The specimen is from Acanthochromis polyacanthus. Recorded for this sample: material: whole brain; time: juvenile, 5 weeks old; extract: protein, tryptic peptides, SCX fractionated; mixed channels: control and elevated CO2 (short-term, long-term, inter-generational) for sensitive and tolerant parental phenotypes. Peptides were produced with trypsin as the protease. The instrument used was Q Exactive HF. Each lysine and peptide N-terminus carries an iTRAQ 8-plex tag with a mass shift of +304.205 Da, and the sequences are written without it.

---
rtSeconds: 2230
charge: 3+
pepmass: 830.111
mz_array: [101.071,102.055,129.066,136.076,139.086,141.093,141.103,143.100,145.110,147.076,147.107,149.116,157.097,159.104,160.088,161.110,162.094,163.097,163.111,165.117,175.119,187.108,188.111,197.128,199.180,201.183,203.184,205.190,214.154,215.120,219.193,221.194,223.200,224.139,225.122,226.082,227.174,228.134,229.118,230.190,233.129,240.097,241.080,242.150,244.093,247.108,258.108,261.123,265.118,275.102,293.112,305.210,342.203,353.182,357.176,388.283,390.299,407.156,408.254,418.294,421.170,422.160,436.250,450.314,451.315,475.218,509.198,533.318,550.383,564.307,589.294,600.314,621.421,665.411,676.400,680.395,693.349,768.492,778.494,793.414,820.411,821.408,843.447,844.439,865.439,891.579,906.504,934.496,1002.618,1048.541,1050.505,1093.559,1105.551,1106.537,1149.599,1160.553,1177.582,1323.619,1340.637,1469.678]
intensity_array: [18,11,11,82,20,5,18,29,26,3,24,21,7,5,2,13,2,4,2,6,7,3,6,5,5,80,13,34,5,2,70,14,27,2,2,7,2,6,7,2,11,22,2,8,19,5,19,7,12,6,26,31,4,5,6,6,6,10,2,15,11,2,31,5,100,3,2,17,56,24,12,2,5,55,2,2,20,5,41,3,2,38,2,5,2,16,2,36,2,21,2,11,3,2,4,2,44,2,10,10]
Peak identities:
451.32  y1
550.38  y2
665.41  y3
778.49  y4
891.58  y5
436.25  b1
564.31  b2
693.35  b3
821.41  b4
934.50  b5
1048.54  b6
1177.58  b7
1340.64  b8
1469.68  b9
1002.62  y6-NH3
1160.55  b7-NH3
1323.62  b8-NH3
408.25  a1
793.41  a4
199.18  internal LL-CO
214.15  internal QL-CO
226.08  internal NE-H2O
227.17  internal LL
228.13  internal LN
229.12  internal LD
240.10  internal QE-H2O
242.15  internal QL
244.09  internal NE
258.11  internal QE
265.12  internal EY-CO
275.10  internal EY-H2O
293.11  internal EY
342.20  internal LLD
357.18  internal LNE
407.16  internal NEY
421.17  internal YEQ
101.07  immonium Q
102.06  immonium E
136.08  immonium Y
305.21  whole tag
Proposed peptides: {"MQEQLNEYEQLLDVK": "firm"}
Modifications: only the fixed ones
Molecular formula: C95[13C]14H178N26[15N]2O35S
Monoisotopic mass: 2487.3140 Da
Matched intensity: 58%
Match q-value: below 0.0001
Neutral mass: 2487.311 Da